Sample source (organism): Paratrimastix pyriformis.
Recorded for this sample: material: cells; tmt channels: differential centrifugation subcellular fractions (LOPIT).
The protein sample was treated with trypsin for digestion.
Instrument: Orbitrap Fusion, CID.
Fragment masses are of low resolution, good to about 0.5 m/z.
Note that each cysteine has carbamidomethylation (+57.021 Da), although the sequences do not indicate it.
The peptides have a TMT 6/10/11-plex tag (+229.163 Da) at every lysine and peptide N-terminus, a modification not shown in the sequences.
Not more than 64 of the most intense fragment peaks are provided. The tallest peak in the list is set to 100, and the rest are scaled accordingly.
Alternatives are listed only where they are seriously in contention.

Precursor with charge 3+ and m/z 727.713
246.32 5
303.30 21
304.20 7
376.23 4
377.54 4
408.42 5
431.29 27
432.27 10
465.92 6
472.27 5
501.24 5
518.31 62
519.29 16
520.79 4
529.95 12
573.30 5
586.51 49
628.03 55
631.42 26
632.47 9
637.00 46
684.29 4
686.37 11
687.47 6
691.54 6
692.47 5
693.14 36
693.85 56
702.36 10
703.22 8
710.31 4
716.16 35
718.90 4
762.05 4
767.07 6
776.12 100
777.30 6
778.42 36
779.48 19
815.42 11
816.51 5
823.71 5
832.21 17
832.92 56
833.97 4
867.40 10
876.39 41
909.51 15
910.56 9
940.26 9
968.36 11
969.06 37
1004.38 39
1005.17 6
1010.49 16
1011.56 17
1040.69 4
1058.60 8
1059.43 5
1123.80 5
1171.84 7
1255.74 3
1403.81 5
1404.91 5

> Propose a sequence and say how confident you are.
GGQTLEDQLTMFLSQGAR
Estimated confidence: 99%

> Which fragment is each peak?
246.32	y2
303.30	y3
431.29	y4
432.27	y4 iso1
472.27	b3
501.24	y5-NH3
518.31	y5
519.29	y5 iso1
529.95	b8++
573.30	b4
586.51	b9++
628.03	b10-H2O++
631.42	y6
632.47	y6 iso1
637.00	b10++
686.37	b5
687.47	b5 iso1
702.36	b11++
767.07	b12-H2O++
776.12	b12++
778.42	y7
779.48	y7 iso1
815.42	b6
816.51	b6 iso1
832.92	b13++
876.39	b14++
909.51	y8
910.56	y8 iso1
940.26	b15++
968.36	b16++
1004.38	b17++
1010.49	y9
1058.60	b8
1059.43	b8 iso1
1255.74	b10-NH3
1403.81	b11
1404.91	b11 iso1

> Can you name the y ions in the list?
y2, y3, y4, y5, y6, y7, y8 and y9.

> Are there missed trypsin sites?
Count: 0.

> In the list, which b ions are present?
b3, b4, b5, b6, b8, b9, b10, b11, b12, b13, b14, b15, b16 and b17.